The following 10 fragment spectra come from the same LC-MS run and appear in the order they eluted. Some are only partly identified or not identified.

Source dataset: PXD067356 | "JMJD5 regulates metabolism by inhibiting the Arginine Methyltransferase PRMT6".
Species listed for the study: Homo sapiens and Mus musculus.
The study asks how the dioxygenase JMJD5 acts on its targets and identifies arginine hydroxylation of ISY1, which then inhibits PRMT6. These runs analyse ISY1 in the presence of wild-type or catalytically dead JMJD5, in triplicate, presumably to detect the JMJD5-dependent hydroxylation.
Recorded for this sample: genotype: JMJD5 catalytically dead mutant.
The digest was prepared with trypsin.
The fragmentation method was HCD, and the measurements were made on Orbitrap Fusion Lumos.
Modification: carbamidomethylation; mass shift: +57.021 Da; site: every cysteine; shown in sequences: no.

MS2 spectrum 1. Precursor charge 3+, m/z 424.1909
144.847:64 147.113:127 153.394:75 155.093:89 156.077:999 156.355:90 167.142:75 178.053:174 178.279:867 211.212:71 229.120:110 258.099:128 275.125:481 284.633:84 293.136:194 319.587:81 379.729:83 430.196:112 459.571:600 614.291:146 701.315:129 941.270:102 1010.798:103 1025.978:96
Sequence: no reliable match

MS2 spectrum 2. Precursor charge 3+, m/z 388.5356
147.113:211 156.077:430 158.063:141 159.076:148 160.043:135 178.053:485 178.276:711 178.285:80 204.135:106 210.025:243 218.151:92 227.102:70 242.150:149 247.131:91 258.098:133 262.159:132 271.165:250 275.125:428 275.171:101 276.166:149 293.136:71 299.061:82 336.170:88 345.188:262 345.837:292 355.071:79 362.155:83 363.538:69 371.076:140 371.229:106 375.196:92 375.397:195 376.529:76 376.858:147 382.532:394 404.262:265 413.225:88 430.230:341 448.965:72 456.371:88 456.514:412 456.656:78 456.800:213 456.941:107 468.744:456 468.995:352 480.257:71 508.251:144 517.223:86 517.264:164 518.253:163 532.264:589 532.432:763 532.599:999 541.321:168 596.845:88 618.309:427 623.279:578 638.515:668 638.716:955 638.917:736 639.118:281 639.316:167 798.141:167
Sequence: RSTYDHTRK
Match confidence: likely, 80%
Lower-ranked matches: none
Matched peaks:
* 623.279 = b5+
* 382.532 = p-H2O+++
* 404.262 = y3+
* 345.188 = b3+
* 271.165 = y4++
* 147.113 = y1+
* 541.321 = y4+
* 639.316 = y5-NH3+
* 508.251 = b4+
* 262.159 = y4-H2O++
* 480.257 = a4+

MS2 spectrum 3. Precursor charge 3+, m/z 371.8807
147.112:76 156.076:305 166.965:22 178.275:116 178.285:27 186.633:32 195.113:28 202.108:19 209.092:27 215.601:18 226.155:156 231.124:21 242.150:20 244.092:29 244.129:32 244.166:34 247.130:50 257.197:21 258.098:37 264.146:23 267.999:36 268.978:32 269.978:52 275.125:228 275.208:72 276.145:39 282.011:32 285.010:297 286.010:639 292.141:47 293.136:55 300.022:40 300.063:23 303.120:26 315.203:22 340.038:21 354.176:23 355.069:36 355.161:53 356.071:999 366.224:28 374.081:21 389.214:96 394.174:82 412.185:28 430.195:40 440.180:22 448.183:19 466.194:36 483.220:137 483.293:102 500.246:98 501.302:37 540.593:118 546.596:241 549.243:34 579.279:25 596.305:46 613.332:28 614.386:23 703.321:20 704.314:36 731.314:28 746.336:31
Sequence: KDQQLEPKK
Match confidence: probable, 90%
Lower-ranked matches: none
Share of listed intensity explained: 15%
Matched peaks:
* 483.220 = b4-NH3+
* 483.293 = y4-H2O+
* 500.246 = b4+
* 147.112 = y1+
* 275.208 = y2+
* 355.161 = b3-NH3+
* 596.305 = b5-NH3+
* 501.302 = y4+
* 186.633 = y3++
* 244.129 = b2+
* 613.332 = b5+
* 614.386 = y5+
* 354.176 = b3-H2O+
* 257.197 = y2-H2O+
* 242.150 = y4-H2O++

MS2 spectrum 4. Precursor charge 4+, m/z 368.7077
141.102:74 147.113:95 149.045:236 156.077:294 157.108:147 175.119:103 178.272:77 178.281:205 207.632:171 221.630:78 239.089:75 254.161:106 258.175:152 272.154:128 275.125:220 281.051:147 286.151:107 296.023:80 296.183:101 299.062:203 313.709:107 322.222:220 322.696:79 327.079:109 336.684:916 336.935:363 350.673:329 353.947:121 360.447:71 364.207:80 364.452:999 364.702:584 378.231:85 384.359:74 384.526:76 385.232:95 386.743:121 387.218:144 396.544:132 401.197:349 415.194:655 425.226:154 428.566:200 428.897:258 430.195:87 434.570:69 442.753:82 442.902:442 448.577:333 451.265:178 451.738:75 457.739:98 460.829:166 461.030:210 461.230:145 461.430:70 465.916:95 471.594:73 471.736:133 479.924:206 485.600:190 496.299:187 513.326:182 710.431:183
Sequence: unidentified

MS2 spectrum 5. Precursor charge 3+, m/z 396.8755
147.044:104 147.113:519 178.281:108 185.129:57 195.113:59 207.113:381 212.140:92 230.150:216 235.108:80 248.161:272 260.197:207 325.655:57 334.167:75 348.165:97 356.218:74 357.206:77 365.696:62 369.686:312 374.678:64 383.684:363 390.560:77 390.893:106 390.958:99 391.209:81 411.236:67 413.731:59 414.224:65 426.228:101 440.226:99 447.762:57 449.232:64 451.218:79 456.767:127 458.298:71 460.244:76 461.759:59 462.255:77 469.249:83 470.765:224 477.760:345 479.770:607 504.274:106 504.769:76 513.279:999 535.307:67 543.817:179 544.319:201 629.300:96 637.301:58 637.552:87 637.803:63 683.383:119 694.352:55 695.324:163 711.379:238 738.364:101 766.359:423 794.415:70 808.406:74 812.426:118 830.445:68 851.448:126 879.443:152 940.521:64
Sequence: YAQDRASHLK
Match confidence: probable, 95%
Lower-ranked matches: none
Share of listed intensity explained: 30%
Matched peaks:
* 513.279 = y9++
* 147.113 = y1+
* 207.113 = a2+
* 477.760 = y8++
* 260.197 = y2+
* 504.274 = y9-H2O++
* 469.249 = y8-NH3++
* 235.108 = b2+
* 504.769 = y9-NH3++
* 356.218 = y6++
* 413.731 = y7++

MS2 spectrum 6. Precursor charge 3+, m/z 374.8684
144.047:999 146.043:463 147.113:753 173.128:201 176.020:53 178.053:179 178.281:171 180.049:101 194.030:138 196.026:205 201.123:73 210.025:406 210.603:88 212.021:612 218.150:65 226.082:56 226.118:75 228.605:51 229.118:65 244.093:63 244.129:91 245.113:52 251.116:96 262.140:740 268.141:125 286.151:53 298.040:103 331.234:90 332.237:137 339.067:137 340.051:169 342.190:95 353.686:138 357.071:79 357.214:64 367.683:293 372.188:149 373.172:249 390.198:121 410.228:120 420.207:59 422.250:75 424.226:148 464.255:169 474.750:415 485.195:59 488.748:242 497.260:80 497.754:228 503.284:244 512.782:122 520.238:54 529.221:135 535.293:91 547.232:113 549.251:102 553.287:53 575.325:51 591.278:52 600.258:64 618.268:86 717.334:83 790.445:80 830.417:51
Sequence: unknown

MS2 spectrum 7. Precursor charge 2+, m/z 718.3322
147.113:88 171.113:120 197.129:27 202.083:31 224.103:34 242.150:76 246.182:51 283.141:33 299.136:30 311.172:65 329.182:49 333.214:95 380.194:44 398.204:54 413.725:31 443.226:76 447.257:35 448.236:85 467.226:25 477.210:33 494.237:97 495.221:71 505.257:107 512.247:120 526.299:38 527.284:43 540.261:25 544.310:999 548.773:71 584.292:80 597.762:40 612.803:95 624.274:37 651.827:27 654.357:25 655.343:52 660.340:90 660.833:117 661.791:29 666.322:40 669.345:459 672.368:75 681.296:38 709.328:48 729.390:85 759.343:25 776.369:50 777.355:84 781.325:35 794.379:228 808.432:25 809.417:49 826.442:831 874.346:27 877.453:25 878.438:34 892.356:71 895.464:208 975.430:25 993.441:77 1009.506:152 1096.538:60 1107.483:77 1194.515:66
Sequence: unassigned

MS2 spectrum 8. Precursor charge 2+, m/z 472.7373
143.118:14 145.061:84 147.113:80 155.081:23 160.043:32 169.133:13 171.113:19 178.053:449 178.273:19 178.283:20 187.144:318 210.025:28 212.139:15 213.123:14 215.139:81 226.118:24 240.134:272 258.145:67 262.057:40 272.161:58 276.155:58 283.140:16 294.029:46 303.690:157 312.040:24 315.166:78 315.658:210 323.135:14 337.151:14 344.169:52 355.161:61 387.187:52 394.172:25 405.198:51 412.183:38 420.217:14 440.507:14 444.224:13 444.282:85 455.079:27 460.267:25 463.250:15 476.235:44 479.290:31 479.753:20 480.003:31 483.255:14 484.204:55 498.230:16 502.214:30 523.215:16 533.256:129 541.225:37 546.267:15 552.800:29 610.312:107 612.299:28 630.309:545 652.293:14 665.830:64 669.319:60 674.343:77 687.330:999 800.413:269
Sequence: APGEKGEEK
Match confidence: likely, 80%
Lower-ranked matches: none
Matched peaks:
* 147.113 = y1+
* 258.145 = y2-H2O+
* 355.161 = b4+
* 669.319 = b7+
* 276.155 = y2+
* 387.187 = y3-H2O+
* 405.198 = y3+
* 226.118 = b3+
* 652.293 = b7-NH3+
* 483.255 = b5+
* 337.151 = b4-H2O+

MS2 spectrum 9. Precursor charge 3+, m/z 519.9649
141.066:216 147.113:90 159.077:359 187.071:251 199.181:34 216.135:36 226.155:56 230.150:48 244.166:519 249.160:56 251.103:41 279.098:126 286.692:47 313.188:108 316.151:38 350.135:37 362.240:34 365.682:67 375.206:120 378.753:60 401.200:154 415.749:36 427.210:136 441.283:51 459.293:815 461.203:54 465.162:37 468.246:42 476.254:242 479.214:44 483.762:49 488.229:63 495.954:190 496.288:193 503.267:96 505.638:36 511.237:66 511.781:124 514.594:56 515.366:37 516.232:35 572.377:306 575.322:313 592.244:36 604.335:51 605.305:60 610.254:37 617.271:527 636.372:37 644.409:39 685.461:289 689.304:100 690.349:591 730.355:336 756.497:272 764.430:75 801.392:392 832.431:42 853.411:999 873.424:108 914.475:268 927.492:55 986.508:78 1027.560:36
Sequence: unassigned
Several fragments fit a peptide of similar m/z: GEYDVTMPK (2+, m/z 520.24): y1+ 147.113, b2+ 187.071, y2+ 244.166, b3+ 350.135, y3+ 375.206, b4+ 465.162, y4+ 476.254, y5+ 575.322, y6+ 690.349, y7+ 853.411

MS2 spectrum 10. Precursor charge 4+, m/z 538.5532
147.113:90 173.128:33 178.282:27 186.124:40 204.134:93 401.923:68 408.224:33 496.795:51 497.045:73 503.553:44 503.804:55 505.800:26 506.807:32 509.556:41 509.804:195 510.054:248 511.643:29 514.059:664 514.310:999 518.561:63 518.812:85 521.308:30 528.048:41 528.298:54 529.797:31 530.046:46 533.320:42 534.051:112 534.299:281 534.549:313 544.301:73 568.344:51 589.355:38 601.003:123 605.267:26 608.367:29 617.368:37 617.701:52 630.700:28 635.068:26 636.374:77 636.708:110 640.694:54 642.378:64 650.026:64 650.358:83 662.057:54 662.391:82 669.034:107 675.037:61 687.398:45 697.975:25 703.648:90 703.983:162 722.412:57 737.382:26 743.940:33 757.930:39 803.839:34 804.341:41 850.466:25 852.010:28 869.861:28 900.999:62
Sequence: unidentified